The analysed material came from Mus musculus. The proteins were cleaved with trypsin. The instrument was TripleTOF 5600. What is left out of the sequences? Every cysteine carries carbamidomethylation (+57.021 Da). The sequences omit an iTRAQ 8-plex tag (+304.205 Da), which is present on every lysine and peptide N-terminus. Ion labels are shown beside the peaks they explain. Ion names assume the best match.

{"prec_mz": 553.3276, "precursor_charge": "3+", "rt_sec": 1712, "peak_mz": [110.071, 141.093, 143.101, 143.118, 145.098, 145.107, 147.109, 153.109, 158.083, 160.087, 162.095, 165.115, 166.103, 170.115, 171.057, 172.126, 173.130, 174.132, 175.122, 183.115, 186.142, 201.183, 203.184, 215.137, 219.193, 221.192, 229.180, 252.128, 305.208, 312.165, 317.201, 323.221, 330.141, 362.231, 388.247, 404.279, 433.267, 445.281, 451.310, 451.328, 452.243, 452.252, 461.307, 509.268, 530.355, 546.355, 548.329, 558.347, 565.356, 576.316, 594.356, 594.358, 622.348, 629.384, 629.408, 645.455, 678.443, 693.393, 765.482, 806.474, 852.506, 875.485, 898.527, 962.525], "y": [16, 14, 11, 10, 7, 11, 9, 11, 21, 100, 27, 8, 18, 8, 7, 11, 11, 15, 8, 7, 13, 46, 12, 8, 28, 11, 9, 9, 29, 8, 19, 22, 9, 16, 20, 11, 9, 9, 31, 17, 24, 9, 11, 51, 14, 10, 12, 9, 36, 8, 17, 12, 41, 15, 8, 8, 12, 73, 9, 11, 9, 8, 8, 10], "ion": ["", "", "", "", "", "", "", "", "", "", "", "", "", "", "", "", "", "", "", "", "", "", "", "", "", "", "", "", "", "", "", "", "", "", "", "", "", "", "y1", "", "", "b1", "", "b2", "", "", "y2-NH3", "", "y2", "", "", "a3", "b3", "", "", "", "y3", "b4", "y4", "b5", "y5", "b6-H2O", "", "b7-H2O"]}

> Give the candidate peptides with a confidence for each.
M[+15.9949]GLALSSLNK, probability 99%

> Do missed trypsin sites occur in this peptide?
It has none.

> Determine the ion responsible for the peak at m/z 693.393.
You are looking at b4 at m/z 693.393, which corresponds to the first 4 residues (MGLA), charge 1+.

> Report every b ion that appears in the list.
b1, b2, b3, b4 and b5.